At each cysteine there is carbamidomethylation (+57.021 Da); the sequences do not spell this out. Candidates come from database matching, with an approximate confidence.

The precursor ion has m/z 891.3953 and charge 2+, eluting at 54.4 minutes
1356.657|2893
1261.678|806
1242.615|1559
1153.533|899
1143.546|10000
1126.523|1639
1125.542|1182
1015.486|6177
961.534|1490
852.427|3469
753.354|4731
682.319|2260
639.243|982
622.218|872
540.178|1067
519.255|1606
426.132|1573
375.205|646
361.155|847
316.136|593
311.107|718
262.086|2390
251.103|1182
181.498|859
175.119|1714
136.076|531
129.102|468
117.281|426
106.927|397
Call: DYM(+15.99)NVQYVAYSQER - almost certain
Modified residues: oxidation on M3 | Theoretical neutral mass: 1780.7726 Da | Bonds covered: 9 of 13 | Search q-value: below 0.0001 | Organism: Toxoplasma gondii | Residues whose order the peaks leave open: D1-M3, S11-E13
Peaks accounted for: 175.119 -> y1 | 519.255 -> y4 | 682.319 -> y5 | 753.354 -> y6 | 852.427 -> y7 | 1015.486 -> y8 | 1143.546 -> y9 | 1242.615 -> y10 | 1356.657 -> y11 | 426.132 -> b3 | 540.178 -> b4 | 639.243 -> b5 | 1125.542 -> y9-H2O | 1126.523 -> y9-NH3 | 622.218 -> b5-NH3 | 251.103 -> a2 | 262.086 -> int(M(+15.99)N) | 311.107 -> int(YM(+15.99)) | 361.155 -> int(M(+15.99)NV) | 136.076 -> immonium Y

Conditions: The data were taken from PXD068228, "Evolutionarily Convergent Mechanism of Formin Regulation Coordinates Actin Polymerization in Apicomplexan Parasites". The sample was prepared from Toxoplasma gondii ME49. Sample details: strain: ME49; extract: in-gel tryptic digest. Cleaved with trypsin. Spectra were acquired on Orbitrap Eclipse.